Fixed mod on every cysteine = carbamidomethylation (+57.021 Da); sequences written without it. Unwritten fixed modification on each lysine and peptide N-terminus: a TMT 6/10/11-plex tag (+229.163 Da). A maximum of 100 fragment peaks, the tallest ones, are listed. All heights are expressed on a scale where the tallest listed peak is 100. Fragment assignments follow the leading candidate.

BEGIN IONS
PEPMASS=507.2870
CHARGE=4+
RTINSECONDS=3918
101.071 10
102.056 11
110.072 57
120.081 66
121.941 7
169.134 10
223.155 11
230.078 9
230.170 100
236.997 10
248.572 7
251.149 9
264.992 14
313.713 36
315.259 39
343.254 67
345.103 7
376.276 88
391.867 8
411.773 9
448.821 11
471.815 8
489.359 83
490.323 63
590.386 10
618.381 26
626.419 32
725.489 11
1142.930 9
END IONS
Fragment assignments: 376.276: y1, 489.359: y2, 626.419: y3, 313.713: y3²⁺, 725.489: y4, 411.773: y5²⁺, 343.254: b1, 490.323: b2, 618.381: b3, 315.259: a1, 590.386: a3, 223.155: HL-CO internal, 230.078: DN internal, 251.149: HL internal, 345.103: DND internal, 101.071: Q immonium, 102.056: E immonium, 110.072: H immonium, 120.081: F immonium, 230.170: cleaved tag
Proposed peptide: LFQEDNDLPVHLK, confident, 99%
Mods: only the fixed ones
Explained intensity: 90%
Cleavages seen: 8 of 12
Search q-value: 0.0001

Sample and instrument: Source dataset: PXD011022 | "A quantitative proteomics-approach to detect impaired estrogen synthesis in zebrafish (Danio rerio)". The biological material was derived from Danio rerio. The digest was prepared with trypsin. MS instrument: Q Exactive.